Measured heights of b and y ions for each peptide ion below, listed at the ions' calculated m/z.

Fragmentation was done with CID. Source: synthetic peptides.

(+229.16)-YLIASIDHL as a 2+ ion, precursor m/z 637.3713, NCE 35
269.161 17 y_2
384.188 10 y_3
393.234 5 b_1
497.272 3 y_4
506.318 11 b_2
571.824 93 b_8++
584.304 8 y_5
619.402 26 b_3
655.341 5 y_6
690.439 18 b_4
768.425 3 y_7
777.471 18 b_5
881.509 3 y_8
890.555 11 b_6
1005.582 100 b_7

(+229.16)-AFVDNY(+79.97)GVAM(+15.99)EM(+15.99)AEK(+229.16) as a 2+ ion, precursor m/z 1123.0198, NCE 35
376.276 13 y_1
448.276 19 b_2
505.318 7 y_2
547.344 23 b_3
576.355 8 y_3
662.371 100 b_4
723.391 8 y_4
776.414 13 b_5
852.433 8 y_5
972.920 2 y_14++
999.469 9 y_6
1019.444 31 b_6
1070.506 18 y_7
1076.465 9 b_7
1169.574 2 y_8
1175.534 25 b_8
1226.596 10 y_9
1246.571 18 b_9
1393.606 6 b_10
1469.625 6 y_10
1522.649 10 b_11
1583.668 35 y_11
1669.684 4 b_12
1698.695 10 y_12
1740.721 3 b_13
1797.764 5 y_13
1869.764 7 b_14
1944.832 5 y_14

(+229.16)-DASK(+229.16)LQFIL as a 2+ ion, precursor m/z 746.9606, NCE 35
345.197 7 b_1
416.234 1 b_2
430.766 5 b_4++
487.308 9 b_5++
495.831 2 y_6++
503.266 1 b_3
551.337 57 b_6++
624.871 100 b_7++
681.413 90 b_8++
860.524 2 b_4
973.608 3 b_5
990.655 2 y_6
1077.687 3 y_7
1101.667 3 b_6
1148.724 7 y_8

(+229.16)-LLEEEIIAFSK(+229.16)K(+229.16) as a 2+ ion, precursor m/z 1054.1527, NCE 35
343.254 16 b_1
376.276 12 y_1
456.338 17 b_2
576.381 5 y_6++
585.381 30 b_3
632.923 6 y_7++
697.445 7 y_8++
714.424 30 b_4
733.534 25 y_2
761.966 9 y_9++
820.566 63 y_3
826.487 4 y_10++
843.466 100 b_5
866.518 13 b_11++
883.029 11 y_11++
956.550 94 b_6
967.634 77 y_4
1038.671 78 y_5
1069.634 62 b_7
1140.671 62 b_8
1151.755 73 y_6
1264.839 40 y_7
1287.740 23 b_9
1374.772 9 b_10
1393.882 31 y_8
1522.925 30 y_9
1651.967 25 y_10
1732.030 10 b_11
1765.051 25 y_11

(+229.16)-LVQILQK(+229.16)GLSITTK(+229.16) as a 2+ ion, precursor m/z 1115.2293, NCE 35
343.254 13 b_1
376.276 19 y_1
442.323 20 b_2
477.323 22 y_2
570.381 50 b_3
578.371 40 y_3
641.437 3 b_7++
653.429 5 y_8++
669.947 3 b_8++
683.465 40 b_4
691.455 17 y_4
717.458 9 y_9++
726.489 6 b_9++
770.005 17 b_10++
774.000 13 y_10++
778.487 48 y_5
796.549 38 b_5
826.547 7 b_11++
830.542 14 y_11++
877.071 12 b_12++
891.571 13 y_6
894.572 28 y_12++
924.608 32 b_6
927.595 7 b_13++
944.106 43 y_13++
948.593 100 y_7
1281.866 73 b_7
1305.851 43 y_8
1338.887 21 b_8
1433.909 33 y_9
1451.971 45 b_9
1539.003 29 b_10
1546.993 45 y_10
1652.088 26 b_11
1660.077 22 y_11
1753.135 22 b_12
1788.136 20 y_12
1854.183 16 b_13
1887.204 18 y_13

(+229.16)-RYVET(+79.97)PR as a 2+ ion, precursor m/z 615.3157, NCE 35
175.119 4 y_1
272.172 100 y_2
386.271 7 b_1
389.226 2 b_4++
422.684 2 y_6++
453.186 15 y_3
479.733 4 b_5++
528.260 14 b_6++
549.335 9 b_2
582.228 26 y_4
648.403 5 b_3
777.446 38 b_4
844.360 7 y_6
958.460 7 b_5
1055.512 17 b_6

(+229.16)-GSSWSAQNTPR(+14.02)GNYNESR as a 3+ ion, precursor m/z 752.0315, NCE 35
262.151 17 y_2
287.192 3 b_1
374.224 3 b_2
391.194 1 y_3
461.256 8 b_3
505.237 1 y_4
553.771 8 y_9++
604.294 3 y_10++
647.335 11 b_4
661.316 3 y_11++
668.300 4 y_5
708.365 7 b_11++
725.345 3 y_12++
734.367 21 b_5
736.876 13 b_12++
760.864 3 y_13++
782.343 4 y_6
793.897 2 b_13++
804.380 9 y_14++
805.404 17 b_6
839.364 18 y_7
875.429 8 b_14++
897.419 13 y_15++
932.450 18 b_15++
933.463 19 b_7
940.935 12 y_16++
984.451 7 y_17++
996.972 100 b_16++
1009.481 2 y_8
1040.488 31 b_17++
1047.506 16 b_8
1106.534 2 y_9
1148.553 12 b_9
1245.606 1 b_10

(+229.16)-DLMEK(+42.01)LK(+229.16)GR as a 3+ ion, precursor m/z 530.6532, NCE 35
175.119 1 y_1
232.140 1 y_2
345.197 11 b_1
351.745 3 y_4++
436.798 50 y_5++
444.739 1 b_5++
458.281 5 b_2
501.281 3 b_6++
566.839 5 y_7++
589.322 9 b_3
623.381 31 y_8++
679.910 20 b_7++
702.482 2 y_4
708.420 13 b_8++
718.364 100 b_4
888.470 5 b_5
1001.630 1 y_6

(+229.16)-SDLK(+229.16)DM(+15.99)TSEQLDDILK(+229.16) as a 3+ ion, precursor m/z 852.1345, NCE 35
376.276 31 y_1
432.229 31 b_2
489.360 38 y_2
509.303 85 b_5++
601.845 8 y_8++
602.444 62 y_3
717.471 62 y_4
741.382 15 b_9++
805.411 38 b_10++
832.498 100 y_5
861.953 8 b_11++
919.466 54 b_12++
945.582 69 y_6
976.980 77 b_13++
1017.598 15 b_5
1033.522 31 b_14++
1062.087 31 y_14++
1073.640 15 y_7
1090.064 31 b_15++
1289.715 8 y_9
1537.798 8 y_11

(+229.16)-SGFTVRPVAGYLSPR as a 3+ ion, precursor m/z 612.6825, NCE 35
175.119 1 y_1
272.172 6 y_2
317.202 5 b_1
359.204 6 y_3
374.224 4 b_2
439.258 71 b_6++
472.288 7 y_4
480.269 6 y_9++
487.785 2 b_7++
521.292 17 b_3
537.319 5 b_8++
558.320 10 y_10++
572.837 6 b_9++
601.348 19 b_10++
622.340 27 b_4
635.351 5 y_5
658.378 6 y_12++
682.880 60 b_11++
692.373 26 y_6
721.408 21 b_5
731.912 6 y_13++
739.422 56 b_12++
760.423 30 y_14++
763.410 33 y_7
782.938 100 b_13++
831.464 23 b_14++
862.478 10 y_8
877.509 4 b_6
959.531 94 y_9
1364.752 1 b_11